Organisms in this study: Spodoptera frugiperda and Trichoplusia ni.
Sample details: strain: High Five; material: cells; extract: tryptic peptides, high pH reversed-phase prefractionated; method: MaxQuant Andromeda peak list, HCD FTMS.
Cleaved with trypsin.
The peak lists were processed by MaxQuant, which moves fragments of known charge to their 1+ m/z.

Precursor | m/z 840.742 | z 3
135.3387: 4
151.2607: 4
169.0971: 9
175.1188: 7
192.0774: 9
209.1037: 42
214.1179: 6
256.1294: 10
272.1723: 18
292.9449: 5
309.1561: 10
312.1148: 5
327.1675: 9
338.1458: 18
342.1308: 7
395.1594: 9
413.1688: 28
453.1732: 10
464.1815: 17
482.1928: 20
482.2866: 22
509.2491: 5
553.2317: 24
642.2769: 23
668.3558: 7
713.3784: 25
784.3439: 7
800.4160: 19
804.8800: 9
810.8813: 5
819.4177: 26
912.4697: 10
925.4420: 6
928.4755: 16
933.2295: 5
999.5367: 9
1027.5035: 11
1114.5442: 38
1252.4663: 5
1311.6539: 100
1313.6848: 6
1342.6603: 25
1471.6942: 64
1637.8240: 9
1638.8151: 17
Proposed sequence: [Gln->pyro-Glu]-QEATSAAAAVPASAPASQQSPAC[Carbamidomethyl]LPR
Conf.: 90%
Mods: cyclisation to pyroglutamate on the N-terminus and carbamidomethylation on C23; Calculated mass: 2519.2075 Da; Species: Trichoplusia ni; Neutral mass: 2519.204 Da
Interpreted peaks:
* 175.12 = y(1) +R
* 272.17 = y(2) +P
* 713.38 = y(6)
* 800.42 = y(7) +S
* 928.48 = y(8) +Q
* 1311.65 = y(12)
* 1637.82 = y(16)
* 819.42 = y(16)^2
* 312.11 = b(3) +[Gln->pyro-Glu]-QEA
* 413.17 = b(4) +T
* 642.28 = b(7) +SAA
* 784.34 = b(9) +AA
* 810.88 = y(16)-NH3^2
* 395.16 = b(4)-H2O
* 482.19 = b(5)-H2O
* 553.23 = b(6)-H2O
* 169.10 = int PA
* 214.12 = int AAA
* 256.13 = int PAS
* 327.17 = int PASA
* 1638.82 = y(16) 13C